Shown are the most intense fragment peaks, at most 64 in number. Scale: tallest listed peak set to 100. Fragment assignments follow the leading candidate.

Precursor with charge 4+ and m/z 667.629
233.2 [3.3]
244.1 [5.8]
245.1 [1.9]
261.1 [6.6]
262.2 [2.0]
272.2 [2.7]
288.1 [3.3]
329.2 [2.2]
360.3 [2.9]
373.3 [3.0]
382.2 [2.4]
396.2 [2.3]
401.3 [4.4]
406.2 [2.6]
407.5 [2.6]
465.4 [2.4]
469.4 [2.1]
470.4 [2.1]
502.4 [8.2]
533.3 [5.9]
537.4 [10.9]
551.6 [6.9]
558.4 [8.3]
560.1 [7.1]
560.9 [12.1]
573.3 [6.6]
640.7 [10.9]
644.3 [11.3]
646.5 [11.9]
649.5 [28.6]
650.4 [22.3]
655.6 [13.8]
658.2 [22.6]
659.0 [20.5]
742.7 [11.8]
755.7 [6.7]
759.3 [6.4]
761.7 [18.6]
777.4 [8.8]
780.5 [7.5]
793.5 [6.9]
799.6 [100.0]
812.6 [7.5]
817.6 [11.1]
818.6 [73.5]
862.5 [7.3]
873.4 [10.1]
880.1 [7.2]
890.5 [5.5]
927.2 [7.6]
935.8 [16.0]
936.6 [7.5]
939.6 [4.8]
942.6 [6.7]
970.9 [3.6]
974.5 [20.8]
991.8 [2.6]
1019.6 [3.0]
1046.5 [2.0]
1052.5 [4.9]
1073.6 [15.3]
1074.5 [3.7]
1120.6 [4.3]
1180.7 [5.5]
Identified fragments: nothing assigned
Putative peptide: unknown
Measured neutral mass: 2666.487 Da

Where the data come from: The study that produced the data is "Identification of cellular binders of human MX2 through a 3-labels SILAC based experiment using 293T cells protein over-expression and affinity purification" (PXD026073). Sample species: Homo sapiens. Sample details: strain: 293T; material: cell lysate; extract: streptavidin affinity purification. Enzyme: trypsin. Measurements were performed with LTQ Orbitrap Velos as the instrument. Fragment m/z values are accurate only to about 0.5.